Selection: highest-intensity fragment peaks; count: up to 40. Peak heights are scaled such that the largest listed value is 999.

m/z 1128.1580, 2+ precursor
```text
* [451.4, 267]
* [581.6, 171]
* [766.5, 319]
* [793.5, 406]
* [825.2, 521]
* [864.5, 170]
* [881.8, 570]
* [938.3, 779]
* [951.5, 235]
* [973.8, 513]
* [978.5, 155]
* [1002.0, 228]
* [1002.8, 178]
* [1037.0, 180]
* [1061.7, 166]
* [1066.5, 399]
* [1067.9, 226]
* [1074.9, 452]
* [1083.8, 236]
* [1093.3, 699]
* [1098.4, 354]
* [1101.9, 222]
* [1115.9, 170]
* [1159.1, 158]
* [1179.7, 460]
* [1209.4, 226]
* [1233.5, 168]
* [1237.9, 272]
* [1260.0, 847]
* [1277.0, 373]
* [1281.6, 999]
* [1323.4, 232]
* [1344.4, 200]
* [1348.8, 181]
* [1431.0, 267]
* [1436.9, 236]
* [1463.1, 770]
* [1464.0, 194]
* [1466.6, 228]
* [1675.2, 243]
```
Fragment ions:
1463.1  y13
1675.2  y15 +PD
581.6  b2 +(+304.21)-IY
793.5  b4 +PD
1348.8  y12-NH3
1464.0  y13 isotope
Putative peptide: (+304.21)-IYPDPELEVQVLGLPIR
Reliability: 50%
Neutral mass: 2254.301 Da

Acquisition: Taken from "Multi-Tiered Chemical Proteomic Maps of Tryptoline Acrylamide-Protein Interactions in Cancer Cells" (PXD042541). Taxon: Homo sapiens. Human cancer cells treated with alkynylated stereoprobes; labelled proteins enriched and analysed by multiplexed chemoproteomic LC-MS/MS on Orbitrap Fusion/Eclipse. The digesting enzyme was trypsin. Fragmentation was carried out by CID. The fragment scans are low resolution (about ±0.5 m/z).